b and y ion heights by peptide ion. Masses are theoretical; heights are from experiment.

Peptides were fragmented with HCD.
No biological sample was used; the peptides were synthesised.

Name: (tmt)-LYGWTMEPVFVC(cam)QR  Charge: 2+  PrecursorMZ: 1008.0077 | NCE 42
1) [175.119 44] y_1
2) [303.178 13] y_2
3) [343.254 100] b_1
4) [463.208 15] y_3
5) [506.318 41] b_2
6) [562.277 9] y_4
7) [563.339 46] b_3
8) [709.345 10] y_5
9) [749.418 28] b_4
10) [808.413 4] y_6
11) [850.466 38] b_5
12) [905.466 56] y_7
13) [981.507 16] b_6
14) [1034.509 6] y_8
15) [1110.549 30] b_7
16) [1165.549 7] y_9
17) [1207.602 5] b_8
18) [1266.597 8] y_10
19) [1509.698 5] y_12
20) [1672.761 5] y_13

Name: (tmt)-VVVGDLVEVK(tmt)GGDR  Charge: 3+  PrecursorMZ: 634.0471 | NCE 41
1) [175.119 98] y_1
2) [290.146 3] y_2
3) [329.239 92] b_1
4) [347.167 5] y_3
5) [381.227 5] y_5(2+)
6) [404.189 20] y_4
7) [428.307 67] b_2
8) [430.761 27] y_6(2+)
9) [495.283 9] y_7(2+)
10) [527.375 24] b_3
11) [544.817 6] y_8(2+)
12) [584.397 11] b_4
13) [601.359 57] y_9(2+)
14) [658.872 3] y_10(2+)
15) [687.383 12] y_11(2+)
16) [699.424 100] b_5
17) [736.917 14] y_12(2+)
18) [748.976 3] b_10(2+)
19) [761.447 8] y_5
20) [786.451 19] y_13(2+)
21) [812.508 28] b_6
22) [860.515 8] y_6
23) [863.511 12] b_13(2+)
24) [911.576 8] b_7
25) [989.558 11] y_7
26) [1040.619 8] b_8
27) [1088.626 6] y_8
28) [1139.687 2] b_9
29) [1201.710 5] y_9
30) [1373.759 9] y_11
31) [1472.827 3] y_12
32) [1571.895 2] y_13

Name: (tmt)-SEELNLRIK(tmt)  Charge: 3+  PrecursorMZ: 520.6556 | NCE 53
1) [317.202 38] b_1
2) [323.234 3] y_3(2+)
3) [376.276 80] y_1
4) [379.776 3] y_4(2+)
5) [446.245 84] b_2
6) [489.360 39] y_2
7) [493.340 2] y_6(2+)
8) [575.287 100] b_3
9) [688.371 23] b_4
10) [802.414 20] b_5
11) [915.498 5] b_6

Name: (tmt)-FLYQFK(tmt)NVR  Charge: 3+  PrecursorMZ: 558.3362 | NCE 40
1) [175.119 96] y_1
2) [274.187 12] y_2
3) [373.248 3] y_4(2+)
4) [377.239 74] b_1
5) [388.230 12] y_3
6) [446.782 6] y_5(2+)
7) [490.323 100] b_2
8) [510.811 7] y_6(2+)
9) [592.343 22] y_7(2+)
10) [643.389 29] b_6(2+)
11) [648.885 37] y_8(2+)
12) [653.386 55] b_3
13) [700.411 38] b_7(2+)
14) [745.488 6] y_4
15) [749.945 22] b_8(2+)
16) [781.445 36] b_4
17) [892.557 12] y_5
18) [928.513 12] b_5
19) [1020.615 12] y_6
20) [1183.678 15] y_7
21) [1296.763 7] y_8

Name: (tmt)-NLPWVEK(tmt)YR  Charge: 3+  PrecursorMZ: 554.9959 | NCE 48
1) [175.119 31] y_1
2) [338.182 5] y_2
3) [344.213 100] b_1
4) [348.224 4] y_3(2+)
5) [457.297 66] b_2
6) [462.279 2] y_5(2+)
7) [554.350 5] b_3
8) [555.319 4] y_6(2+)
9) [603.845 9] y_7(2+)
10) [695.440 3] y_3
11) [740.429 7] b_4
12) [824.483 4] y_4
13) [839.498 1] b_5
14) [923.551 4] y_5
15) [1109.630 3] y_6
16) [1206.683 5] y_7

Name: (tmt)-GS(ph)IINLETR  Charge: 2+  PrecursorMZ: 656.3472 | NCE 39
1) [175.119 44] y_1
2) [276.167 100] y_2
3) [287.192 20] b_1
4) [405.209 5] y_3
5) [454.190 7] b_2
6) [518.293 6] y_4
7) [567.274 2] b_3
8) [632.336 10] y_5
9) [680.358 6] b_4
10) [745.420 10] y_6
11) [794.401 11] b_5
12) [858.504 13] y_7
13) [907.485 2] b_6
14) [1036.528 1] b_7

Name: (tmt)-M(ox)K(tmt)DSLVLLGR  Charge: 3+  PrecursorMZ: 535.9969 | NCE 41
1) [175.119 100] y_1
2) [232.140 15] y_2
3) [335.734 3] y_6(2+)
4) [345.224 13] y_3
5) [367.735 2] b_2(2+)
6) [425.249 10] b_3(2+)
7) [436.764 36] y_8(2+)
8) [458.309 24] y_4
9) [468.765 8] b_4(2+)
10) [525.307 19] b_5(2+)
11) [557.377 24] y_5
12) [574.841 17] b_6(2+)
13) [615.393 41] y_9(2+)
14) [631.383 23] b_7(2+)
15) [670.461 18] y_6
16) [757.493 73] y_7
17) [872.520 19] y_8

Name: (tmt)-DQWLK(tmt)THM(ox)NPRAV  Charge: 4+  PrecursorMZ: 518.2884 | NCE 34
1) [118.086 5] y_1
2) [221.642 5] y_4(2+)
3) [345.197 26] b_1
4) [420.711 5] y_7(2+)
5) [442.277 54] y_4
6) [456.599 18] b_7(3+)
7) [473.256 54] b_2
8) [505.611 8] b_8(3+)
9) [543.625 8] b_9(3+)
10) [556.320 41] y_5
11) [565.342 100] b_5(2+)
12) [615.866 82] b_6(2+)
13) [649.864 10] y_9(2+)
14) [659.335 49] b_3
15) [684.395 13] b_7(2+)
16) [703.356 15] y_6
17) [772.419 8] b_4
18) [840.414 3] y_7

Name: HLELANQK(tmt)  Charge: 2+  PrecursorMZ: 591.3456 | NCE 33
1) [251.150 89] b_2
2) [376.276 50] y_1
3) [380.193 24] b_3
4) [493.277 17] b_4
5) [504.334 13] y_2
6) [564.314 15] b_5
7) [618.377 36] y_3
8) [689.414 47] y_4
9) [802.498 38] y_5
10) [931.541 100] y_6
11) [1044.625 23] y_7

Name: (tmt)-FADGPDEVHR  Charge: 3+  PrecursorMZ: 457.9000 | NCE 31
1) [156.593 6] y_2(2+)
2) [175.119 37] y_1
3) [206.127 5] y_3(2+)
4) [312.178 39] y_2
5) [376.688 31] y_6(2+)
6) [377.239 13] b_1
7) [405.199 15] y_7(2+)
8) [411.246 38] y_3
9) [448.276 30] b_2
10) [540.289 40] y_4
11) [563.303 81] b_3
12) [620.324 100] b_4
13) [655.316 66] y_5
14) [752.369 12] y_6
15) [809.390 6] y_7
16) [832.404 22] b_6
17) [961.446 11] b_7
18) [1060.515 2] b_8

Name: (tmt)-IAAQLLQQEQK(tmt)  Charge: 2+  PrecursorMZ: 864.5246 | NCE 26
1) [343.254 100] b_1
2) [376.276 56] y_1
3) [414.291 68] b_2
4) [485.328 61] b_3
5) [504.334 61] y_2
6) [613.387 73] b_4
7) [622.364 2] y_8(2+)
8) [633.377 40] y_3
9) [657.883 1] y_9(2+)
10) [693.401 3] y_10(2+)
11) [726.471 70] b_5
12) [761.435 46] y_4
13) [839.555 53] b_6
14) [889.494 44] y_5
15) [967.614 26] b_7
16) [1002.578 39] y_6
17) [1095.672 12] b_8
18) [1115.662 24] y_7
19) [1224.715 17] b_9
20) [1243.721 19] y_8
21) [1314.758 21] y_9
22) [1352.774 11] b_10
23) [1385.795 41] y_10

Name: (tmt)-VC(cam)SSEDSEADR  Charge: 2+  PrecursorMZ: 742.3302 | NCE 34
1) [175.119 88] y_1
2) [290.146 3] y_2
3) [329.239 44] b_1
4) [361.183 32] y_3
5) [489.269 16] b_2
6) [576.301 10] b_3
7) [577.258 100] y_5
8) [663.333 9] b_4
9) [692.285 15] y_6
10) [792.376 18] b_5
11) [821.327 2] y_7
12) [907.403 75] b_6
13) [994.435 11] b_7
14) [995.391 11] y_9
15) [1123.478 26] b_8
16) [1155.422 33] y_10
17) [1194.515 9] b_9
18) [1309.542 40] b_10